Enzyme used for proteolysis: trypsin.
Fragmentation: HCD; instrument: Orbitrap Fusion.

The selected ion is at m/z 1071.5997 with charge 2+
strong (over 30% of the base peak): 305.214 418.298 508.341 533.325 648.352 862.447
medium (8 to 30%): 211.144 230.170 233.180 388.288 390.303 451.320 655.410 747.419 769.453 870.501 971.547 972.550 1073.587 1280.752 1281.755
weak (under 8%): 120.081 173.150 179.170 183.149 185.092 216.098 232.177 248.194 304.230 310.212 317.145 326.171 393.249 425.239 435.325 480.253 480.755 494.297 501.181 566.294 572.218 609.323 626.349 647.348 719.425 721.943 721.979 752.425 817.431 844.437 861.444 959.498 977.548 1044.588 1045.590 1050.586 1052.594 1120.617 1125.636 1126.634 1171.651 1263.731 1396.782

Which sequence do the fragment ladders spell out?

The precursor at m/z 1071.5997, charge 2+, has a neutral mass of 2141.185 Da.

y series, reading in from the C-terminus, initial value water plus a proton (19.018):
y1 451.320: +432.302 = K(+304.21)
y2 508.341: +57.021 = G
y3 655.410: +147.069 = F
y4 769.453: +114.043 = N
y5 870.501: +101.048 = T
y6 971.547: +101.046 = T
y(n) 1280.752: +309.205 = a gap that this step does not resolve
From: last y ion; to: whole peptide (MH+); difference: 861.44 = a gap that this step does not resolve

The b ladder begins at 1.007 (a proton) and is read from the N-terminus:
b1 418.298: +417.291 = L/I with the terminal +304.21
b2 533.325: +115.027 = D
b3 648.352: +115.027 = D
b4 747.419: +99.067 = V
b5 862.447: +115.028 = D
b6 959.498: +97.051 = P
b8 1171.651: +212.153 = a gap that fits L/I + V (order open)

That gives [TMTpro]-LDDVDP[gap 212.153]TTNFGK[TMTpro]; these steps do not settle the rest. L = Leu or Ile.

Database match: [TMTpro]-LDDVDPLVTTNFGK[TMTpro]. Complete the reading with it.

212.153 = LV (calculated 212.152)
The peptide's calculated mass is 2141.187 Da.

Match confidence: firm, 99%
Peaks accounted for: 120.081 is immonium F | 183.149 is int PL-CO | 211.144 is int PL | 216.098 is int TN | 305.214 is cleaved tag | 310.212 is int PLV | 317.145 is int TTN | 326.171 is int DPL | 390.303 is a1 | 418.298 is b1 | 425.239 is int VDPL | 451.320 is y1 | 508.341 is y2 | 533.325 is b2 | 626.349 is int PLVTTN | 648.352 is b3 | 655.410 is y3 | 719.425 is a4 | 747.419 is b4 | 752.425 is y4-NH3 | 769.453 is y4 | 844.437 is b5-H2O | 862.447 is b5 | 870.501 is y5 | 959.498 is b6 | 971.547 is y6 | 972.550 is y6 isotope | 1171.651 is b8 | 1263.731 is y9-NH3 | 1280.752 is y9